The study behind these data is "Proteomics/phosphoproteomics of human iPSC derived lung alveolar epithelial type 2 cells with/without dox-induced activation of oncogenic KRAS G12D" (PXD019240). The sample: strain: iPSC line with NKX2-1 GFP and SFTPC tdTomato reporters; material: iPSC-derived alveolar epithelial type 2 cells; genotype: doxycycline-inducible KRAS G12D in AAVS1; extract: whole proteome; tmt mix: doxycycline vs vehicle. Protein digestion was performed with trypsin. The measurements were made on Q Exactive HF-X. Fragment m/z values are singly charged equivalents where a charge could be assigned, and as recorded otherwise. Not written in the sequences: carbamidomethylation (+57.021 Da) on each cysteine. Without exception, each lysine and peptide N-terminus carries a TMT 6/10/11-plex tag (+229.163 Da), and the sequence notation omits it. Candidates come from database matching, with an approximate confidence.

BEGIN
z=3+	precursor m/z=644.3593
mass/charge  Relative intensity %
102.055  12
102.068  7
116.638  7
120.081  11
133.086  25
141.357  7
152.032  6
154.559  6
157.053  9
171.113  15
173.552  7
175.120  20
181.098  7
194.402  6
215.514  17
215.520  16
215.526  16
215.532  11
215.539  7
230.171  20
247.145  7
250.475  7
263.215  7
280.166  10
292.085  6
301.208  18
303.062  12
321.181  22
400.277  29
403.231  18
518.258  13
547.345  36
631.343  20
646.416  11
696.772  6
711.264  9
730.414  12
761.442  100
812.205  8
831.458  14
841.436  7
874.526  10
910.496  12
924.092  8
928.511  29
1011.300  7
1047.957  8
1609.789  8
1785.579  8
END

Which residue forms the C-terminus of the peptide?
R = arginine.

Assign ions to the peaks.
imm. E at 102.055, imm. F at 120.081, y1+ at 175.120, whole tag at 230.171, int VF at 247.145, b1+ at 301.208, b2+ at 400.277, y3+ at 403.231, y4+ at 518.258, b3+ at 547.345, y5+ at 631.343, b4+ at 646.416, y6+ at 730.414, b5+ at 761.442, y7+ at 831.458, b6+ at 874.526, y8-H2O+ at 910.496, y8+ at 928.511

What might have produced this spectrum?
AVFVDLEPTVIDEVR
Assignment confidence: 0.99

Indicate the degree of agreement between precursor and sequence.
Theory gives m/z 644.3611; the error is then -2.8 ppm.

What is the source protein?
Tubulin alpha-1A chain (TUBA1A, Q71U36), residues 65 to 79; number of other genes with the same peptide: 2.

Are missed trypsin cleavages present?
Zero.

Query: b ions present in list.
b1, b2, b3, b4, b5 and b6.